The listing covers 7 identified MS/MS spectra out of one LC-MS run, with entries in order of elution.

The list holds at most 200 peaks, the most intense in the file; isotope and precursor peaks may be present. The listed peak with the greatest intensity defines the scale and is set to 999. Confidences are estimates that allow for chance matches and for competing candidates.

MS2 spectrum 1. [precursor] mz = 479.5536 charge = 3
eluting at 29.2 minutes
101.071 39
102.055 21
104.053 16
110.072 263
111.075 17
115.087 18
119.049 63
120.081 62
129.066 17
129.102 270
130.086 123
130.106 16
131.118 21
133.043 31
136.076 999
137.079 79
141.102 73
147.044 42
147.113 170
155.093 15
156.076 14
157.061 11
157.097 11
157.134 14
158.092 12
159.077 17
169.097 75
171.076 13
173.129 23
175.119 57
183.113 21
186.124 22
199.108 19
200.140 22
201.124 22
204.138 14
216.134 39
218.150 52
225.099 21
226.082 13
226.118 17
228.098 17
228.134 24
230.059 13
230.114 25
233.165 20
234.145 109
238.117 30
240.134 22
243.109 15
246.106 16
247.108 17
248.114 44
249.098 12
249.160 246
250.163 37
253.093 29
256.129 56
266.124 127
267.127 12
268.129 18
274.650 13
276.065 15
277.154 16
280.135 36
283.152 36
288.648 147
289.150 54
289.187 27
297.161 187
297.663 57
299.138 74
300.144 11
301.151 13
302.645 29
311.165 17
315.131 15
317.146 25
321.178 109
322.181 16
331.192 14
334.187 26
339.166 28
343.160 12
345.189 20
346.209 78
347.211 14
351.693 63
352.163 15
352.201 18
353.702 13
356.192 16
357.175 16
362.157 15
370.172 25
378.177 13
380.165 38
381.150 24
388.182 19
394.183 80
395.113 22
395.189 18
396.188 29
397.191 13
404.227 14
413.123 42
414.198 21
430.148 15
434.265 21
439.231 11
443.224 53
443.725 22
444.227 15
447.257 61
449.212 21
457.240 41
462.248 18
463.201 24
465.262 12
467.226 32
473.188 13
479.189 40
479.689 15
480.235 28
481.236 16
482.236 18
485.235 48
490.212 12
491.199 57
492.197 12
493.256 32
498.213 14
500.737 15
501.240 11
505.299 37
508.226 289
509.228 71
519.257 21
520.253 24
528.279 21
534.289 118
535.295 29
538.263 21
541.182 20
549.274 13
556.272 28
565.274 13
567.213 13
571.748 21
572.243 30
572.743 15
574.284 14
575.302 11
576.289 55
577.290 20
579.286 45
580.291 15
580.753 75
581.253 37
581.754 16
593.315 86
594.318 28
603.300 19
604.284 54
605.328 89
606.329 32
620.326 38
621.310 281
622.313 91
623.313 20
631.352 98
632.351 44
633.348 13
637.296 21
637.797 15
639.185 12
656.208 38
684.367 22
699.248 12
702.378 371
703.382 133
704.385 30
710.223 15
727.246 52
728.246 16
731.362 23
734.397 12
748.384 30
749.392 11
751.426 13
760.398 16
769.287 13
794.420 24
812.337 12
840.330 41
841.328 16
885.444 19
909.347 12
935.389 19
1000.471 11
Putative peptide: YIC(+57.02)DHQDALSSK (0.99)
Annotation:
- immonium Y, 136.076
- y1-H2O, 129.102
- immonium H, 110.072
- a2, 249.160
- y1, 147.113
- y1-NH3, 130.086
- y3, 321.178
- y2, 234.145
- immonium Y 13C, 137.079
- y10²⁺, 580.753
- y8²⁺, 443.224
- C(+57.02)DH internal, 413.123
- immonium Q, 101.071
- y2-H2O, 216.134
- y6, 620.326
- a2 13C, 250.163
- y10²⁺ 13C, 581.253
- y5, 505.299
- immonium C(cam), 133.043
- y10-NH3²⁺, 572.243
- y7, 748.384
- DHQ internal, 381.150
- y7-NH3, 731.362
- y8²⁺ 13C, 443.725
- y11²⁺, 637.296
- y4, 434.265
- y10-H2O²⁺, 571.748
- C(+57.02)DHQ internal, 541.182
- y8, 885.444
- y6-NH3, 603.300
- immonium H 13C, 111.075
- b2, 277.154
- y3 13C, 322.181
- y1-H2O 13C, 130.106
- y10²⁺ 13C2, 581.754
- y10-NH3²⁺ 13C, 572.743
- y9²⁺, 500.737
- QDA internal, 315.131
- y11²⁺ 13C, 637.797
- y8²⁺ 13C2, 444.227
- y9²⁺ 13C, 501.240
- y9, 1000.471
- y7 13C, 749.392
Further peaks fit a co-eluting peptide: GAHQNIIPASTGAAK/3 at m/z 479.26, with b2 129.066, y2 218.150, b3 266.124, y3 289.187, y4 346.209, b4 394.183, y5 447.257, b5 508.226, y6 534.289, y7 605.328, b6 621.310, y8 702.378, b7 734.397

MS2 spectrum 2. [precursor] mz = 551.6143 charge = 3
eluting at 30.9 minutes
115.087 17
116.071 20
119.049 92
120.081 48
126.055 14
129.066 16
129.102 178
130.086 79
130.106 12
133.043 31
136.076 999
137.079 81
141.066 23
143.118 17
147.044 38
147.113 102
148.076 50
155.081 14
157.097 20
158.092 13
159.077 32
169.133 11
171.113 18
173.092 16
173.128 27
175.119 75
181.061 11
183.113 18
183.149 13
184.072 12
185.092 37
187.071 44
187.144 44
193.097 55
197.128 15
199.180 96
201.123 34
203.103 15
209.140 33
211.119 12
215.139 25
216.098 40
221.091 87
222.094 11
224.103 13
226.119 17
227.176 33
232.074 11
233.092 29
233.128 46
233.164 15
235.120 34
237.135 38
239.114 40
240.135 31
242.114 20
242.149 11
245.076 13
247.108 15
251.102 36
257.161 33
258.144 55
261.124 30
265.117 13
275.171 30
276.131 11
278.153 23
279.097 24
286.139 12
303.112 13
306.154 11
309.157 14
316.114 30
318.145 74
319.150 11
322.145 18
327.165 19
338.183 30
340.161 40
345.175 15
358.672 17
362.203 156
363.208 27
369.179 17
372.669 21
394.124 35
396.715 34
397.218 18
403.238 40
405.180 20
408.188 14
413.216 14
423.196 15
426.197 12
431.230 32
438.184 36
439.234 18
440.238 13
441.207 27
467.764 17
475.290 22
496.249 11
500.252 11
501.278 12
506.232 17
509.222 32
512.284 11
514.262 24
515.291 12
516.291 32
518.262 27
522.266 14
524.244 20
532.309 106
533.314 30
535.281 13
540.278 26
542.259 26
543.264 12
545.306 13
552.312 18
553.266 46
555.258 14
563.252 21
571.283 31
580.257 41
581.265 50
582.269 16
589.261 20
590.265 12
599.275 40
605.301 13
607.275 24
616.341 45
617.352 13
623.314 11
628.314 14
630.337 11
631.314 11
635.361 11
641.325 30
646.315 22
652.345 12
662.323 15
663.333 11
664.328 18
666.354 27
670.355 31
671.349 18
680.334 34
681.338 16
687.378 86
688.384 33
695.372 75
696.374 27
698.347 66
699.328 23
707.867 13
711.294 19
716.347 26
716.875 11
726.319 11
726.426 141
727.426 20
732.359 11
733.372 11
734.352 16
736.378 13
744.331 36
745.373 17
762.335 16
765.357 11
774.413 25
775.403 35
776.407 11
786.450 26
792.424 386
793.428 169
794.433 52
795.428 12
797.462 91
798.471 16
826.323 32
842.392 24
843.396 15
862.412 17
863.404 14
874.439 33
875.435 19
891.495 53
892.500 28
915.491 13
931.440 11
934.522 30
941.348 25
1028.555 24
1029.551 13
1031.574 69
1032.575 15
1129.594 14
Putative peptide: YGTTTTHVPYGISQK (0.99)
Annotation:
- immonium Y, 136.076
- y7, 792.424
- y1-H2O, 129.102
- y7 13C, 793.428
- y3, 362.203
- y5, 532.309
- y1, 147.113
- b2, 221.091
- immonium Y 13C, 137.079
- y1-NH3, 130.086
- y6, 695.372
- PYG internal, 318.145
- y2-NH3, 258.144
- a2, 193.097
- y8, 891.495
- y7 13C2, 794.433
- PY-CO internal, 233.128
- SQ internal, 216.098
- TH internal, 239.114
- TTH internal, 340.161
- HV internal, 237.135
- TT-H2O internal, 185.092
- b7-H2O, 744.331
- y7-NH3, 775.403
- y7²⁺, 396.715
- IS internal, 201.123
- y2-H2O, 257.161
- HV-CO internal, 209.140
- GT internal, 159.077
- PYGI internal, 431.230
- y5 13C, 533.314
- PY internal, 261.124
- THV internal, 338.183
- y2, 275.171
- y8 13C, 892.500
- y6 13C, 696.374
- y12²⁺, 666.354
- y3 13C, 363.208
- IS-CO internal, 173.128
- TTTH internal, 441.207
- PYGIS internal, 518.262
- y7-H2O, 774.413
- y9, 1028.555
- b6-H2O, 607.275
- GT-H2O internal, 141.066
- b12²⁺, 646.315
- y4, 475.290
- b7-H2O²⁺, 372.669
- b4-H2O, 405.180
- b3, 322.145
- y7²⁺ 13C, 397.218
- IS-H2O internal, 183.113
- GI internal, 171.113
- GI-CO internal, 143.118
- b5-H2O, 506.232
- y3-NH3²⁺, 173.092
- a7, 734.352
- b7, 762.335
- VP internal, 197.128
- TT internal, 203.103
- y3-NH3, 345.175
- y10, 1129.594
- y13-H2O²⁺, 707.867
- y14-H2O²⁺, 736.378
- y9 13C, 1029.551
- y1-H2O 13C, 130.106
- TH-CO internal, 211.119
- PYG internal 13C, 319.150
- VP-CO internal, 169.133
- b2 13C, 222.094
- y7-NH3 13C, 776.407
- y13²⁺, 716.875

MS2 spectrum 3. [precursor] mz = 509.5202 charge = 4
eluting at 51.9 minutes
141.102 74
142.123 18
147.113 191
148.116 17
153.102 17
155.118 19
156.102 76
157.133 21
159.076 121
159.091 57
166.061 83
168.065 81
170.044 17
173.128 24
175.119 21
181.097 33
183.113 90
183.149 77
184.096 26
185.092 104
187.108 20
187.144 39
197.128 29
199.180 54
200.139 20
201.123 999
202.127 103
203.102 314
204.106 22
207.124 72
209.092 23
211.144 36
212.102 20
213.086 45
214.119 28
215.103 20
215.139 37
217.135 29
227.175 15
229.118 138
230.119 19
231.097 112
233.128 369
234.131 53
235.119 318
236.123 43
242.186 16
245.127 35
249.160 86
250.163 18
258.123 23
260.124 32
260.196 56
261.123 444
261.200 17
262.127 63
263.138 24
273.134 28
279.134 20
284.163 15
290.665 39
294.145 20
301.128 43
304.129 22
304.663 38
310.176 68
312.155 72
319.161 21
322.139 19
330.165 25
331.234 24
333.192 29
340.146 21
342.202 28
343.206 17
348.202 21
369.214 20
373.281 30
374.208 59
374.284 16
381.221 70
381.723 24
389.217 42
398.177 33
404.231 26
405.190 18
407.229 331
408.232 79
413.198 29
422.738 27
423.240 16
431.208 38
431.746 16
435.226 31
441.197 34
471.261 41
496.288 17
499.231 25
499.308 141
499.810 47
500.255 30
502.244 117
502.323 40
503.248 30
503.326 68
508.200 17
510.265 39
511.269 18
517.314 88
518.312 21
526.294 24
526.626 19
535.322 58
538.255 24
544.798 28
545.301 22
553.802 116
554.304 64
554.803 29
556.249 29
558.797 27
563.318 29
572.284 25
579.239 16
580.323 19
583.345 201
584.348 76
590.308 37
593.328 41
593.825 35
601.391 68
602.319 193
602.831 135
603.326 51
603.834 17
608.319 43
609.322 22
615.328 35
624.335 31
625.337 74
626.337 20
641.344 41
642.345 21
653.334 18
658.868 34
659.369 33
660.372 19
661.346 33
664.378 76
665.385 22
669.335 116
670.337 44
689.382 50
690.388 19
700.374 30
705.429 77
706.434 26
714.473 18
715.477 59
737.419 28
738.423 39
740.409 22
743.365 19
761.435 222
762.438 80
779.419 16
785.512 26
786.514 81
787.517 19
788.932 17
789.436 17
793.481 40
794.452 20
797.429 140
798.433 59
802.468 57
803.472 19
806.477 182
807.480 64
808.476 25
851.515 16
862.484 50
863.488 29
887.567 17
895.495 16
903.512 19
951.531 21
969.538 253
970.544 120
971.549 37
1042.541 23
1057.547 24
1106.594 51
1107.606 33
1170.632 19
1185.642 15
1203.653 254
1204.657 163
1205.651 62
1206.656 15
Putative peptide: DLTEPYIPHYTGLKPYK (0.99)
Annotation:
- a2, 201.123
- y3, 407.229
- y10, 1203.653
- y8, 969.538
- y1, 147.113
- y7, 806.477
- y10 13C, 1204.657
- b2, 229.118
- y8 13C, 970.544
- y9²⁺, 553.802
- PHYTGL internal, 669.335
- a2 13C, 202.127
- y4-H2O, 517.314
- y3 13C, 408.232
- y6, 705.429
- b3-H2O, 312.155
- y2, 310.176
- y9²⁺ 13C, 554.304
- y7 13C, 807.480
- y10 13C2, 1205.651
- PYI internal, 374.208
- y4, 535.322
- y9, 1106.594
- PHYTGL internal 13C, 670.337
- PYIPH internal, 608.319
- y3-H2O, 389.217
- y10-H2O²⁺, 593.328
- PYIP internal, 471.261
- y8 13C2, 971.549
- y10-H2O²⁺ 13C, 593.825
- y11²⁺, 658.868
- b4-H2O, 441.197
- y9 13C, 1107.606
- y11²⁺ 13C, 659.369
- YTGL internal, 435.226
- EPYI internal, 503.248
- PHYTG internal, 556.249
- y9²⁺ 13C2, 554.803
- y9-H2O²⁺, 544.798
- y6 13C, 706.434
- PHYT internal, 499.231
- b3, 330.165
- y7 13C2, 808.476
- b5-H2O, 538.255
- PYIPH internal 13C, 609.322
- YTG-H2O internal, 304.129
- y9-H2O²⁺ 13C, 545.301
- y12²⁺, 740.409
- IPH internal, 348.202
- y8-H2O, 951.531
- y4-H2O 13C, 518.312
- b2 13C, 230.119
- YTG internal, 322.139
- YIPH internal, 511.269
- y13²⁺ 13C, 789.436
- y1 13C, 148.116
- y13²⁺, 788.932
- y10-H2O, 1185.642
- y10 13C3, 1206.656

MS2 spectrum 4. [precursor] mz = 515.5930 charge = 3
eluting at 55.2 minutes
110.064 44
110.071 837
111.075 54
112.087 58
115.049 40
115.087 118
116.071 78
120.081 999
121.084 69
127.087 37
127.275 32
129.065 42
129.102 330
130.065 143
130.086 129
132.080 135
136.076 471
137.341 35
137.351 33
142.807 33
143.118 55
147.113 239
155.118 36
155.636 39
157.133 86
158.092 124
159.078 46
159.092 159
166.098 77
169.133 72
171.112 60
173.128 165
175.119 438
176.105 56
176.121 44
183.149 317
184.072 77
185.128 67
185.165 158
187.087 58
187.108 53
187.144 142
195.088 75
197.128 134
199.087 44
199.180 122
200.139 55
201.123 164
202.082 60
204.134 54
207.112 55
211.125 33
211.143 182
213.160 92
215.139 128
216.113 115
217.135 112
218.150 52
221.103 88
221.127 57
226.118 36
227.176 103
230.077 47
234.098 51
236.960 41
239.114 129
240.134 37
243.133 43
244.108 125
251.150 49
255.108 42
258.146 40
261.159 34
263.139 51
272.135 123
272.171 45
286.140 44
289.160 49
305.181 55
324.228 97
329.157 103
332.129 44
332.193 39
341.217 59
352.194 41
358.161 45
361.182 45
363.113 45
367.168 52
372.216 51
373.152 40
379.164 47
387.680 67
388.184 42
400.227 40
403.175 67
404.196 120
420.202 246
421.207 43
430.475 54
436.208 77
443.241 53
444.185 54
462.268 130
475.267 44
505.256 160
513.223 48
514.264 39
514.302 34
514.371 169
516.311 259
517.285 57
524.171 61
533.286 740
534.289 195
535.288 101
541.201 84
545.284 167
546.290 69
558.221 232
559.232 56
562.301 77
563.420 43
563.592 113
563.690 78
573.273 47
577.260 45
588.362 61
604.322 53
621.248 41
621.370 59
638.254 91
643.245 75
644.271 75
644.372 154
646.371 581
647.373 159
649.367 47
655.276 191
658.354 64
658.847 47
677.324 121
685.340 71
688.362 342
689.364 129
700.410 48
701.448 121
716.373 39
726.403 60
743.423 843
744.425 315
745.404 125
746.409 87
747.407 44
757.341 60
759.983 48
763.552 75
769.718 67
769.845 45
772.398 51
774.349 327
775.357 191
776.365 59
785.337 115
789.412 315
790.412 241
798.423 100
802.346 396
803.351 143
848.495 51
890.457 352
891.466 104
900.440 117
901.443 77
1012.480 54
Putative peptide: NDGRDPFPLLMNR (0.99)
Annotation:
- immonium F, 120.081
- y6, 743.423
- y4, 533.286
- y5, 646.371
- y1, 175.119
- b7, 802.346
- a7, 774.349
- y6 13C, 744.425
- y3, 420.202
- b5, 558.221
- y4 13C, 534.289
- a7 13C, 775.357
- b6, 655.276
- y5 13C, 647.373
- b7 13C, 803.351
- y1-NH3, 158.092
- y2-NH3, 272.135
- DGR internal, 329.157
- y4 13C2, 535.288
- PLL internal, 324.228
- b6-NH3, 638.254
- b5-NH3, 541.201
- immonium F 13C, 121.084
- y3-NH3, 403.175
- y11²⁺, 658.354
- y6-NH3, 726.403
- a2, 202.082
- a7 13C2, 776.365
- immonium R-NH3, 112.087
- DGRD internal, 444.185
- b9, 1012.480
- y6²⁺, 372.216
- y2, 289.160
- b2, 230.077
- y1 13C, 176.121
- y3 13C, 421.207

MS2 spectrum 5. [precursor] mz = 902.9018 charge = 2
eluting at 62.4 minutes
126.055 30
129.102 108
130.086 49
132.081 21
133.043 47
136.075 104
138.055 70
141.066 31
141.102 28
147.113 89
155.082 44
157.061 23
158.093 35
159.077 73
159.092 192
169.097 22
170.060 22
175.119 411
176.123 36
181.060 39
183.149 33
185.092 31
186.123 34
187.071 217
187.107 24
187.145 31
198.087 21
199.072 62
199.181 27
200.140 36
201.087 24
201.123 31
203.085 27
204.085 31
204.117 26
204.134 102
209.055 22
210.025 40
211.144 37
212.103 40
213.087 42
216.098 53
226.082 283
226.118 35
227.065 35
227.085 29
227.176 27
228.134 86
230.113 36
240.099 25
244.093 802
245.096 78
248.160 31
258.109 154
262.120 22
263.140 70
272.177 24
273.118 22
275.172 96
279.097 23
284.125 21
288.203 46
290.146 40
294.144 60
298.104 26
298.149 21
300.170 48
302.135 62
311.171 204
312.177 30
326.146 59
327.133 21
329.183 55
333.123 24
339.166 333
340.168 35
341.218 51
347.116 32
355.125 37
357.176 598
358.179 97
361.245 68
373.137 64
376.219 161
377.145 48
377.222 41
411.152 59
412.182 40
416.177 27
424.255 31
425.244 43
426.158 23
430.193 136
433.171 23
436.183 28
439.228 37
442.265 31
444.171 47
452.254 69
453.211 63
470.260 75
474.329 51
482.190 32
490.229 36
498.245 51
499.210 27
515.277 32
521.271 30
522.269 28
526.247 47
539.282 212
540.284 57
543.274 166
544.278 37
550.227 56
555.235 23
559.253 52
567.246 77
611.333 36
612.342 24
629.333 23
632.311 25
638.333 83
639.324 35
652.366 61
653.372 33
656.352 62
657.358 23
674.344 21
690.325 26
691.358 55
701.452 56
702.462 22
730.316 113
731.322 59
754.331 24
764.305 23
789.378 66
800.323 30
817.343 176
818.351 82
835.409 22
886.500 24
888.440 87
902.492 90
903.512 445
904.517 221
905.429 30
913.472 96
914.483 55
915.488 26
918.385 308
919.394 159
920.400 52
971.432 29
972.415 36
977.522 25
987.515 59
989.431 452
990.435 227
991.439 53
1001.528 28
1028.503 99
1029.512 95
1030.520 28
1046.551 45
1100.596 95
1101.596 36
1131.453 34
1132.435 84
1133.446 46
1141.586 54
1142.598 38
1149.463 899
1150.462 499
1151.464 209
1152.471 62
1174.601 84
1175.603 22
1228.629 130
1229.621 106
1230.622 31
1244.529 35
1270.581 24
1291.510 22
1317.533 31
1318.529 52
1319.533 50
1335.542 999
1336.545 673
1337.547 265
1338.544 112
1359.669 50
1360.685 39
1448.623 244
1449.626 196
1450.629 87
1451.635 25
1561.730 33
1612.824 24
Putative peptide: ENLLWC(+57.02)ATSYNYDR (0.99)
Annotation:
- y10, 1335.542
- y9, 1149.463
- b2, 244.093
- y10 13C, 1336.545
- b3, 357.176
- y9 13C, 1150.462
- y8, 989.431
- y1, 175.119
- b3-H2O, 339.166
- b2-H2O, 226.082
- y10 13C2, 1337.547
- y11, 1448.623
- y8 13C, 990.435
- y11 13C, 1449.626
- immonium W, 159.092
- y6, 817.343
- y5, 730.316
- y10 13C3, 1338.544
- immonium Y, 136.075
- b3 13C, 358.179
- y11 13C2, 1450.629
- NL internal, 228.134
- y9-NH3, 1132.435
- b5-H2O, 638.333
- y6 13C, 818.351
- b2 13C, 245.096
- y4, 567.246
- b4, 470.260
- b4-H2O, 452.254
- y3, 453.211
- y5 13C, 731.322
- y4-NH3, 550.227
- a3, 329.183
- a2, 216.098
- y8 13C2, 991.439
- NLL internal, 341.218
- LW internal, 300.170
- immonium C(cam), 133.043
- y9-NH3 13C, 1133.446
- y2, 290.146
- y1 13C, 176.123
- NL-CO internal, 200.140
- b3-H2O 13C, 340.168
- y1-NH3, 158.093
- b2-NH3, 227.065
- y9-H2O, 1131.453
- WC(+57.02) internal, 347.116
- a4, 442.265
- y10-H2O, 1317.533
- y6-NH3, 800.323
- b2-H2O 13C, 227.085
- b8-NH3, 971.432
- y3-NH3, 436.183
- LL-CO internal, 199.181
- LL internal, 227.176
- y11 13C3, 1451.635
- LW-CO internal, 272.177
- C(+57.02)AT internal, 333.123
- YD internal, 279.097
- y2-NH3, 273.118
Further peaks fit a co-eluting peptide: GEADAMSLDGGFIYTAGK/2 at m/z 901.92, with y1 147.113, b2 187.071, y2 204.134, b3 258.109, y3 275.172, b4 373.137, y4 376.219, b5 444.171, y5 539.282, y6 652.366, y9 913.472, y10 1028.503, y11 1141.586, b12 1151.464

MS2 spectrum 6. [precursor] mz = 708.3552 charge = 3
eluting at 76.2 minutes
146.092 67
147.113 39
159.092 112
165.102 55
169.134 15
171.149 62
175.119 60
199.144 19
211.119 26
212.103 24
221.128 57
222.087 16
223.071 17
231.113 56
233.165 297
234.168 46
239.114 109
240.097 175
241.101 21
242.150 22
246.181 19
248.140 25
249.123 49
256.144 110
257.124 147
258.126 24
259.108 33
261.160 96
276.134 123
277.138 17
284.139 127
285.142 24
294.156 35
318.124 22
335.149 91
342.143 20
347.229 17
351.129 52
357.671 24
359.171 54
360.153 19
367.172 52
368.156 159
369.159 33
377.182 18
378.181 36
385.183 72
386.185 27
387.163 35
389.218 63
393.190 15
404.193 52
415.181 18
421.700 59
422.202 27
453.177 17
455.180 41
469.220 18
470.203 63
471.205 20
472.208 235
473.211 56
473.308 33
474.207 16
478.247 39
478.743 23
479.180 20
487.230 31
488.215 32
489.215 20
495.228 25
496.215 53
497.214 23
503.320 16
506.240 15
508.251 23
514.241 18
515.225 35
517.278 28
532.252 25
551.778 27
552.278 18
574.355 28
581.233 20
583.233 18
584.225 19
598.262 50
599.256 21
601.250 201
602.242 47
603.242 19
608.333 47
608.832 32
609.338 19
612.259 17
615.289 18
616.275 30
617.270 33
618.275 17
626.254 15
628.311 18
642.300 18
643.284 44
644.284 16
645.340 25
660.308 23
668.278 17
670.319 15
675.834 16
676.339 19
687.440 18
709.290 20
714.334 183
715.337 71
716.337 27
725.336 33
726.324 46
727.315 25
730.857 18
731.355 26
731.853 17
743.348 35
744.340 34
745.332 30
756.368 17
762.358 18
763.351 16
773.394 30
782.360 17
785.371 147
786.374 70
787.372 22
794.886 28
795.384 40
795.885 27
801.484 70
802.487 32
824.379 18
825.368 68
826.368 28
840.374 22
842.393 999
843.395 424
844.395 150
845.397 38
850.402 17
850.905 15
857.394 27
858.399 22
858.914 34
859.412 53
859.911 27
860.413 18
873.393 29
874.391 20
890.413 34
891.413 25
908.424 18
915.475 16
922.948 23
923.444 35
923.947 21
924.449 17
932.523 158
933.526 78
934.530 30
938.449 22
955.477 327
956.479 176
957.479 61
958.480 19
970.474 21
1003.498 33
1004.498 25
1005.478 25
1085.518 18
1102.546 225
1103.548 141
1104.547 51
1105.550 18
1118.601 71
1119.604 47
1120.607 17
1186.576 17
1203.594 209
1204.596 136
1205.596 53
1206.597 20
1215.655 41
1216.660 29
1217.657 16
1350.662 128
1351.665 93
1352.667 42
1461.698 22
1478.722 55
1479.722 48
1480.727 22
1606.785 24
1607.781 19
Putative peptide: IFQQQQFTFIGALEHC(+57.02)R (0.99)
Annotation:
- y7, 842.393
- y7 13C, 843.395
- y8, 955.477
- a2, 233.165
- y3, 472.208
- y9, 1102.546
- y10, 1203.594
- y4, 601.250
- y5, 714.334
- y8 13C, 956.479
- y7 13C2, 844.395
- QQ internal, 257.124
- y6, 785.371
- y9 13C, 1103.548
- y10 13C, 1204.596
- y11, 1350.662
- FQ internal, 276.134
- b2, 261.160
- y11 13C, 1351.665
- y2, 335.149
- QQQ internal, 385.183
- y5 13C, 715.337
- y6 13C, 786.374
- y7-NH3, 825.368
- b3, 389.218
- y8 13C2, 957.479
- y1, 175.119
- y7²⁺, 421.700
- FT-CO internal, 221.128
- FT-H2O internal, 231.113
- y3 13C, 473.211
- y12, 1478.722
- QFT-H2O internal, 359.171
- y14-NH3²⁺, 859.412
- y10 13C2, 1205.596
- FQQ internal, 404.193
- y9 13C2, 1104.547
- FT internal, 249.123
- y12 13C, 1479.722
- a2 13C, 234.168
- y11 13C2, 1352.667
- y3-NH3, 455.180
- y13-NH3²⁺, 795.384
- y8²⁺, 478.247
- y7 13C3, 845.397
- y15-NH3²⁺, 923.444
- y14-H2O²⁺, 858.914
- b8-H2O, 1003.498
- b6, 773.394
- b4, 517.278
- y13-H2O²⁺, 794.886
- y7-NH3 13C, 826.368
- QQQ internal 13C, 386.185
- y7²⁺ 13C, 422.202
- y5 13C2, 716.337
- y9²⁺, 551.778
- y14-NH3²⁺ 13C, 859.911
- y13-NH3²⁺ 13C, 795.885
- y12-NH3²⁺, 731.355
- b8-H2O 13C, 1004.498
- FQ-CO internal, 248.140
- b5, 645.340
- FQQQ internal, 532.252
- y16²⁺, 1005.478
- y5²⁺, 357.671
- y13, 1606.785
- QQ internal 13C, 258.126
- y15-H2O²⁺, 922.948
- y8-NH3, 938.449
- y12 13C2, 1480.727
- IGA internal, 242.150
- y6 13C2, 787.372
- y12-NH3, 1461.698
- y2-NH3, 318.124
- y15-NH3²⁺ 13C, 923.947
- y10 13C3, 1206.597
- y4-NH3, 584.225
- y11²⁺ 13C, 676.339
- y13 13C, 1607.781
- y8 13C3, 958.480
- y9²⁺ 13C, 552.278
- QFT internal, 377.182
- y7-H2O, 824.379
- y14-NH3²⁺ 13C2, 860.413
- b5-NH3, 628.311
- y9 13C3, 1105.550
- y12-H2O²⁺, 730.857
- y9-NH3, 1085.518
- FQ internal 13C, 277.138
- y10-NH3, 1186.576
- b6-NH3, 756.368
- y15-NH3²⁺ 13C2, 924.449
- y12-NH3²⁺ 13C, 731.853
- y11²⁺, 675.834
- y6²⁺, 393.190

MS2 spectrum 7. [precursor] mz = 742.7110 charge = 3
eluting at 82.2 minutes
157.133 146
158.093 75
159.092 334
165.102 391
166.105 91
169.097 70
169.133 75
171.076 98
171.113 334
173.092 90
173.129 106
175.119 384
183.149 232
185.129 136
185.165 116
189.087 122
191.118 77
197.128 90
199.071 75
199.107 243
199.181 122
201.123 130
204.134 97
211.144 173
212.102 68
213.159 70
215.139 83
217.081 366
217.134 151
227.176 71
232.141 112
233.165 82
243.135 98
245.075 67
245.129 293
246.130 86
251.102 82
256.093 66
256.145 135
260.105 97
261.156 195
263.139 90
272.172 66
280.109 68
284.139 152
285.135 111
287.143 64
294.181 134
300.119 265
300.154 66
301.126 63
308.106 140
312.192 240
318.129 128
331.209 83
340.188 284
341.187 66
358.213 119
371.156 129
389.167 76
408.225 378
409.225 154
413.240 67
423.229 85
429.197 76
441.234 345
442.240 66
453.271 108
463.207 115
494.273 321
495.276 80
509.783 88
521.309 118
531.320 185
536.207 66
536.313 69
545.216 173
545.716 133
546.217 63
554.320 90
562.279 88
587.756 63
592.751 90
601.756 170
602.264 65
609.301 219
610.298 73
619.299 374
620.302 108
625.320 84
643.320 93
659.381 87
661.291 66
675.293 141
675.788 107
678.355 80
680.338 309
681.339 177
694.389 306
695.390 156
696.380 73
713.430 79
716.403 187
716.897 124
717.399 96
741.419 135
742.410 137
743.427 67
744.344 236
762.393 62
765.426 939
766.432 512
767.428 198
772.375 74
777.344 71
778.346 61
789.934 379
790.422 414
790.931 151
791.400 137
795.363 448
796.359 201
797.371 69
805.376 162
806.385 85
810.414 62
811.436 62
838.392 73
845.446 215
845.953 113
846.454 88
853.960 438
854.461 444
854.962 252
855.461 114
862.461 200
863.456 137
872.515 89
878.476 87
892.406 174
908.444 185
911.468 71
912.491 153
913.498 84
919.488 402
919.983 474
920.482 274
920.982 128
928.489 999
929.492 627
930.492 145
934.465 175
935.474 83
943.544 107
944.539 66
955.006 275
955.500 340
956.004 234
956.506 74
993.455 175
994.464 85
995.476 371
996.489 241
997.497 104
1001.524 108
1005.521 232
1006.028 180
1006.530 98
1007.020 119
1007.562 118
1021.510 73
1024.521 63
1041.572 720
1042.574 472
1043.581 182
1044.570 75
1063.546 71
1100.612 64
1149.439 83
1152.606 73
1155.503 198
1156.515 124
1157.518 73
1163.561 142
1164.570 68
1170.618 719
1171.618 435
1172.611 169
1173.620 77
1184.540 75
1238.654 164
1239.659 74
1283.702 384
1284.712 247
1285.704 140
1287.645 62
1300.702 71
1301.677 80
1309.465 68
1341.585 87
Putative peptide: TDTAMQFNSLVRPIC(+57.02)FLGR (0.99)
Annotation:
- y15²⁺ 13C, 919.983
- y14²⁺ 13C, 854.461
- y14²⁺, 853.960
- y15²⁺, 919.488
- y1, 175.119
- y13²⁺, 789.934
- b2, 217.081
- y16²⁺ 13C, 955.500
- y16²⁺, 955.006
- y15²⁺ 13C2, 920.482
- b3-H2O, 300.119
- y14²⁺ 13C2, 854.962
- y16²⁺ 13C2, 956.004
- y17²⁺, 1005.521
- y7-NH3, 845.446
- y7, 862.461
- y12²⁺, 716.403
- y17²⁺ 13C, 1006.028
- b4-H2O, 371.156
- b3, 318.129
- y15²⁺ 13C3, 920.982
- a2, 189.087
- y14²⁺ 13C3, 855.461
- y2, 232.141
- y8-NH3, 1001.524
- y17²⁺ 13C2, 1006.530
- y8²⁺, 509.783
- y7-NH3 13C, 846.454
- y11²⁺, 659.381
- y7-NH3²⁺, 423.229
- b4, 389.167
- b2-H2O, 199.071
- y1-NH3, 158.093
- y16²⁺ 13C3, 956.506
- y11-NH3, 1300.702
- y9-NH3, 1100.612

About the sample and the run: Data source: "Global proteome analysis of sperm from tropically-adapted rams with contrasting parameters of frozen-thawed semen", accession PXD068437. Origin (species): Ovis aries. Conditions of this sample: strain: hair sheep. Digestion protease: trypsin. MS/MS acquired on Q Exactive Plus.